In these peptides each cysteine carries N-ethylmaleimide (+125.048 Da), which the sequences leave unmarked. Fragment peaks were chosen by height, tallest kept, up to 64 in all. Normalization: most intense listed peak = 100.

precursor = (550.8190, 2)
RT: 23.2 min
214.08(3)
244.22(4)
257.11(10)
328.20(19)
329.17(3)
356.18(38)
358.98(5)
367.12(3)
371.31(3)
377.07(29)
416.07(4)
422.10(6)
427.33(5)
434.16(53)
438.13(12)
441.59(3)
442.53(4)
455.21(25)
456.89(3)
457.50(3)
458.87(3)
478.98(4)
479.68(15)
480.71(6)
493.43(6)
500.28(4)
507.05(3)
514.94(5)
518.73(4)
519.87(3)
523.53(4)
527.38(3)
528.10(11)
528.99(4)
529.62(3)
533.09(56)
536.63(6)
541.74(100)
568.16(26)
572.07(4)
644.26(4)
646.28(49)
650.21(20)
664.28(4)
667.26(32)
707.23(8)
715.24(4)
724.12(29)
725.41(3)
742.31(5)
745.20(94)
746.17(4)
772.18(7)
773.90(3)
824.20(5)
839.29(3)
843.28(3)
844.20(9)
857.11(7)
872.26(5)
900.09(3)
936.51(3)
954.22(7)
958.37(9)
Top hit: AANVVLVGTEK 99%
Formula: C48H85N13O16
Calculated mass: 1099.6237 Da
Precursor mass error: -0.3 ppm
Intensity explained: 79%
Cleavages seen: 8 of 10
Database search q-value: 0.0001
Observed mass: 1099.623 Da
Annotation:
precursor-H2O²⁺: 541.74
y(7): 745.20
y(5): 533.09
y(4): 434.16
y(6): 646.28
b(4): 356.18
b(7): 667.26
b(8): 724.12
y(3): 377.07
b(6): 568.16
b(5): 455.21
b(7)-NH3: 650.21
a(4): 328.20
y(9)²⁺: 479.68
b(5)-NH3: 438.13
b(3): 257.11
y(8): 844.20
y(9): 958.37
b(8)-NH3: 707.23
b(10): 954.22
y(3)-H2O: 358.98
y(4)-H2O: 416.07
y(7) M+1: 746.17

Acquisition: Digestion of the proteins employed trypsin. Spectra were recorded on Orbitrap Fusion Lumos using CID fragmentation. Low-resolution MS/MS; allow 0.5 m/z on fragment masses.